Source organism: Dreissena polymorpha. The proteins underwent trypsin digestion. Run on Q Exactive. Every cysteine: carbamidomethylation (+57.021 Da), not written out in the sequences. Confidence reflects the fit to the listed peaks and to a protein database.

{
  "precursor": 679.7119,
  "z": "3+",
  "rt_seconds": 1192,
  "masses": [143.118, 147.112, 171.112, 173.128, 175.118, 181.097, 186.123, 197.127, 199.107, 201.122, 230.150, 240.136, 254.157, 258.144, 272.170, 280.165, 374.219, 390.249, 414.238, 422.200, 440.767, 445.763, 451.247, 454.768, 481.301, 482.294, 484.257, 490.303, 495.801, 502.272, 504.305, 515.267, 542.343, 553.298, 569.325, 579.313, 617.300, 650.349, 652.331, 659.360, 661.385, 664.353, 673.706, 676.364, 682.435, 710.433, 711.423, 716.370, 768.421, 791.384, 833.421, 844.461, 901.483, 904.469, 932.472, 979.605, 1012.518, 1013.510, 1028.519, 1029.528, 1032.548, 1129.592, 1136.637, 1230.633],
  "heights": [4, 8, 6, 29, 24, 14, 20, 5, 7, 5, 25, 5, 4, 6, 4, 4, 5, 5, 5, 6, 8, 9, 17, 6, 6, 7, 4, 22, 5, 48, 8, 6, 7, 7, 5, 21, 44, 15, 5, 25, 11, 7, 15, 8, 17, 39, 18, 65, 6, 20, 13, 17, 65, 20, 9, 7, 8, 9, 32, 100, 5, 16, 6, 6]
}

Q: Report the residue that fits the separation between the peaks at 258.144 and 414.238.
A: Peak-to-peak difference 156.094; matches arginine (R), residue mass 156.101.

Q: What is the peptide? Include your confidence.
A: SGIRKPAPTVEGKVDQAQR [99%]

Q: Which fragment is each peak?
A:
mz,ion
143.118,int GI-CO
171.112,int GI
173.128,int TV-CO
175.118,y1+
181.097,int PT-H2O
186.123,int GK
199.107,int PT
201.122,int TV
230.150,a3+
240.136,b3-H2O+
258.144,b3+
374.219,y3+
414.238,b4+
445.763,b9-H2O++
451.247,y8++
454.768,b9++
502.272,y4+
504.305,b10++
542.343,b5+
617.300,y5+
661.385,b13++
664.353,y12++
673.706,parent-H2O+++
682.435,a7+
710.433,b7+
716.370,y6+
768.421,b15++
844.461,y7+
901.483,y8+
1012.518,y9-H2O+
1013.510,y9-NH3+
1129.592,y10+
1136.637,b11+
1230.633,y11+